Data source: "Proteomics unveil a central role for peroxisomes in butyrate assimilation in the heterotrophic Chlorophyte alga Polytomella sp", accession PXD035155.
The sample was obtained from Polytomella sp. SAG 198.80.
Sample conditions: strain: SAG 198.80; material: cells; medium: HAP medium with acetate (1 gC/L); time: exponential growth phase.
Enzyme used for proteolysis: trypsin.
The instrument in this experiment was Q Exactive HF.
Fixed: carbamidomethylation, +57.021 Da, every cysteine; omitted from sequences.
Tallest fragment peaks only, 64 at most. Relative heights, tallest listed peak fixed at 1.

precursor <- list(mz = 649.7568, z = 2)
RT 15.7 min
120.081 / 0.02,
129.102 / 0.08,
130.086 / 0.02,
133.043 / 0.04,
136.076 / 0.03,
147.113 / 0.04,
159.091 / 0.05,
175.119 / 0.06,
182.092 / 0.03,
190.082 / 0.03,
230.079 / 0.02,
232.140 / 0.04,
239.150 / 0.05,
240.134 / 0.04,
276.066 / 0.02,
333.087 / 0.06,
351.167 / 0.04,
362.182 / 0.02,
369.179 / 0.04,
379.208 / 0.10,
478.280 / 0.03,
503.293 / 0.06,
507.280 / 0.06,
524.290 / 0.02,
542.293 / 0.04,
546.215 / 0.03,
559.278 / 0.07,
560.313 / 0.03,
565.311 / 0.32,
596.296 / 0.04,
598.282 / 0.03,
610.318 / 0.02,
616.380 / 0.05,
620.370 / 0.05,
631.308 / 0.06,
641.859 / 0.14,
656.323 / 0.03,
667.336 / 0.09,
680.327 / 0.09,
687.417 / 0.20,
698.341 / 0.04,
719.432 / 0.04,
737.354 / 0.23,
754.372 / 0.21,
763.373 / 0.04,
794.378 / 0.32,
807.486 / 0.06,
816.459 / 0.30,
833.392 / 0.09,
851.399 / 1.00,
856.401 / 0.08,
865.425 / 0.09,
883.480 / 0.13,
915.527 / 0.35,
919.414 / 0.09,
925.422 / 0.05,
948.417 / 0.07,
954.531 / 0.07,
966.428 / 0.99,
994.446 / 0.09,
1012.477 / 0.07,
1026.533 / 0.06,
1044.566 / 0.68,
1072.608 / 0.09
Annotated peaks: 175.119 -> y1 +R, 232.140 -> y2 +G, 379.208 -> y3 +F, 478.280 -> y4 +V, 565.311 -> y5 +S, 680.327 -> y6 +D, 737.354 -> y7 +G, 369.179 -> y7 2+, 794.378 -> y8 +G, 851.399 -> y9 +G, 966.428 -> y10 +D, 333.087 -> b3 +DGC, 362.182 -> y3-NH3, 833.392 -> y9-H2O, 948.417 -> y10-H2O, 230.079 -> int(DGG), 276.066 -> int(CD), 120.081 -> imm F, 133.043 -> imm C(cam)
Rank 1: DGCDGGGDSVFGR
Confidence: firm
Competing matches: none found
Modified residues: only the fixed ones
Elemental formula: C50H75N17O22S
Calculated mass: 1297.4993 Da
Error: -0.2 ppm
Share of listed intensity explained: 47%
Protein: Peptidase M16C associated domain-containing protein (PPAR00522_LOCUS9137, A0A7S0UV25)
Residues: 14-26
Stretches of unproven order: D1-C3